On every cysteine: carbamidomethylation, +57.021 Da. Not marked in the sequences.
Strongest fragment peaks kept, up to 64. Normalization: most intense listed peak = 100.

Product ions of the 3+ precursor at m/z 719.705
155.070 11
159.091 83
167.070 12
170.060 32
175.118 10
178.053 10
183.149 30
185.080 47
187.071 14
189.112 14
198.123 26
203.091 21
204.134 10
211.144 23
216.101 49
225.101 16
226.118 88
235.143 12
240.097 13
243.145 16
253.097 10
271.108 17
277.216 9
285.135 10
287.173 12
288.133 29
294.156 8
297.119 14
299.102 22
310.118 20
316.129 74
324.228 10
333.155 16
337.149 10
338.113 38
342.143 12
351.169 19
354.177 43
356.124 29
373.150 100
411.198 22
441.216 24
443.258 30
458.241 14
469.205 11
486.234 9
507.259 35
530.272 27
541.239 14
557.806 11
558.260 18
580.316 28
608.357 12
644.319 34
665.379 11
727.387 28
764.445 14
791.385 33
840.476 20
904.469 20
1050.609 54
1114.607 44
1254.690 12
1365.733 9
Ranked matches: {"WEGLPQQGFPIIFHGVM[+15.9949]GK": 0.99}
Theoretical neutral mass: 2156.0877 Da | Matched intensity: 52% | Bond coverage: 10 of 18 | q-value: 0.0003 | Protein match: Putative helicase MOV-10 (Mov10, P23249) | Location: 767-785 | Taxon: Mus musculus | Precursor neutral mass: 2156.093 Da | Order not shown by the fragments: W1-E2, P5-F9, P10-I11, G15-V16, G18-K19
Ions assigned:
  204.134 y(2) +GK
  351.169 y(3) +M[+15.9949]
  507.259 y(5) +GV
  644.319 y(6) +H
  791.385 y(7) +F
  904.469 y(8) +I
  1114.607 y(10) +PI
  557.806 y(10)²⁺
  316.129 b(2) +WE
  373.150 b(3) +G
  486.234 b(4) +L
  287.173 y(3)-CH4SO
  443.258 y(5)-CH4SO
  580.316 y(6)-CH4SO
  727.387 y(7)-CH4SO
  840.476 y(8)-CH4SO
  1050.609 y(10)-CH4SO
  1254.690 y(12)-CH4SO
  288.133 a(2)
  458.241 a(4)
  294.156 HGV internal
  324.228 PII internal
  333.155 QGF internal
  354.177 PQQ internal
  411.198 PQQG internal
  608.357 PIIFH internal
  665.379 PIIFHG internal
  159.091 W immonium

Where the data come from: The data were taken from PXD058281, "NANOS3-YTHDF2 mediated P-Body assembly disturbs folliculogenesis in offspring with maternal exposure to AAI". Species sampled: Mus musculus. Experimental condition: extract: DDX6 immunoprecipitation. For digestion, trypsin was used. Spectra were recorded on Q Exactive HF using HCD fragmentation.